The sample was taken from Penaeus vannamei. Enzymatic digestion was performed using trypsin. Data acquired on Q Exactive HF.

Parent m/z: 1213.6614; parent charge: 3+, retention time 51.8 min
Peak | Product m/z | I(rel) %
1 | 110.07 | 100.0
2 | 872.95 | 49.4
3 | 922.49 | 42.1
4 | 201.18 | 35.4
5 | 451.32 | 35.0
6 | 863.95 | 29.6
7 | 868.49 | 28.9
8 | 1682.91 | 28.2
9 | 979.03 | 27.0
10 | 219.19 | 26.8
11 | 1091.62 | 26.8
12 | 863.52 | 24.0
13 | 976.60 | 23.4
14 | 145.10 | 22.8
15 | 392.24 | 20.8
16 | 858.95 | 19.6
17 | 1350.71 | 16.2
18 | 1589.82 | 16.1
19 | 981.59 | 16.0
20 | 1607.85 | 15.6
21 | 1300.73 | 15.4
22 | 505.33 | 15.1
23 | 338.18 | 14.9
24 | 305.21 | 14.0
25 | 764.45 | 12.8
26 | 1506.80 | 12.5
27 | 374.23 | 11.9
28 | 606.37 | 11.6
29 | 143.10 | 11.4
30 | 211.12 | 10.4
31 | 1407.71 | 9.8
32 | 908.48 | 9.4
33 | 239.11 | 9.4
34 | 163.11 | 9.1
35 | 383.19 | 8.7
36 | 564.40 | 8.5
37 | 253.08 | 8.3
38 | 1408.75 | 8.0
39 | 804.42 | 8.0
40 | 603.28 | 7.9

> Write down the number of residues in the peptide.
It contains 30 residues.

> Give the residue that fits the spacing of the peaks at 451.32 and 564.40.
Measured gap 113.08 versus residue mass 113.08: a match to leucine or isoleucine (L/I).

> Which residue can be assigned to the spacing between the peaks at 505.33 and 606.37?
Measured gap 101.04 versus residue mass 101.05: a match to threonine (T).

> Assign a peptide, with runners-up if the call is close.
(itraq8)-SLTGTVIDSGDGVTHVIPVADGYVIGSC(cam)IK(itraq8)
Probability correct: 99%

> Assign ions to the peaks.
110.07 (H immonium) | 872.95 (b15++) | 922.49 (b16++) | 451.32 (y1) | 863.95 (b15-H2O++) | 868.49 (y5) | 1682.91 (y13) | 979.03 (b17++) | 1091.62 (b8) | 863.52 (b6) | 976.60 (b7) | 392.24 (b1) | 1350.71 (b11) | 1589.82 (b14-H2O) | 1607.85 (b14) | 1300.73 (y9) | 505.33 (b2) | 338.18 (VTH internal) | 305.21 (cleaved tag) | 764.45 (b5) | 1506.80 (b13) | 606.37 (b3) | 211.12 (TH-CO internal) | 1407.71 (b12) | 239.11 (TH internal) | 383.19 (PVAD internal) | 564.40 (y2) | 603.28 (PVADGY internal)

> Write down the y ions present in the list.
y1, y2, y5, y9 and y13.

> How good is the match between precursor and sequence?
The theoretical m/z is 1213.6568, which gives an error of +3.8 ppm.

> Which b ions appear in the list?
b1, b2, b3, b5, b6, b7, b8, b11, b12, b13, b14, b15, b16 and b17.

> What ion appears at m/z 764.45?
m/z 764.45: b5, the first 5 residues (SLTGT), charge 1+.